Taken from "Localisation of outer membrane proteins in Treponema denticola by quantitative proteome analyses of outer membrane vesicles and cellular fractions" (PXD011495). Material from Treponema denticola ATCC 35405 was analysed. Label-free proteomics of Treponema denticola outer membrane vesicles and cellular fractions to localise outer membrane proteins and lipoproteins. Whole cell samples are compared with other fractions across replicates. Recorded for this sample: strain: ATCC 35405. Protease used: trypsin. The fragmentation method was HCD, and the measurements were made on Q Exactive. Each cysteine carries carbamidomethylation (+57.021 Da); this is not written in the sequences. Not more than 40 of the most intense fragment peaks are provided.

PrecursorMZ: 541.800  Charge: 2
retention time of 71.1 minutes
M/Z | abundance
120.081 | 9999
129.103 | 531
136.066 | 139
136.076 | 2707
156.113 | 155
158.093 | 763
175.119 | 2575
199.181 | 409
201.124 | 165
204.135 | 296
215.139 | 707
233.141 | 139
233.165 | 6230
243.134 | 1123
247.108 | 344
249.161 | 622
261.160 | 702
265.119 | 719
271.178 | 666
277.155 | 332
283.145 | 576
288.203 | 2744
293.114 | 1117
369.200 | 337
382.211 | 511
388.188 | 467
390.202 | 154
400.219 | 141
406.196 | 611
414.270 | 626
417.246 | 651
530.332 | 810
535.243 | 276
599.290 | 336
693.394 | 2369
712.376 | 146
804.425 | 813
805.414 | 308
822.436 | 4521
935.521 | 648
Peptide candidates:
#1 FIEYIELR, probability 99%
Modifications: none
Elemental formula: C52H79N11O14
Matched intensity: 90%
From protein: OsmC family protein (TDE_1270, Q73N85)
Protein's organism: Treponema denticola
Residues whose order the peaks leave open: none
Assignments: imm F at 120.081 | imm Y at 136.076 | y1-NH3 at 158.093 | y1 at 175.119 | IE-CO internal at 215.139 | a2 at 233.165 | IE internal at 243.134 | YI-CO internal at 249.161 | b2 at 261.160 | EY-CO internal at 265.119 | y2-NH3 at 271.178 | YI internal at 277.155 | y2 at 288.203 | EY internal at 293.114 | IEY-H2O internal at 388.188 | b3 at 390.202 | y3-NH3 at 400.219 | IEY internal at 406.196 | y3 at 417.246 | y4 at 530.332 | EYIE internal at 535.243 | y5 at 693.394 | y6-H2O at 804.425 | y6-NH3 at 805.414 | y6 at 822.436 | y7 at 935.521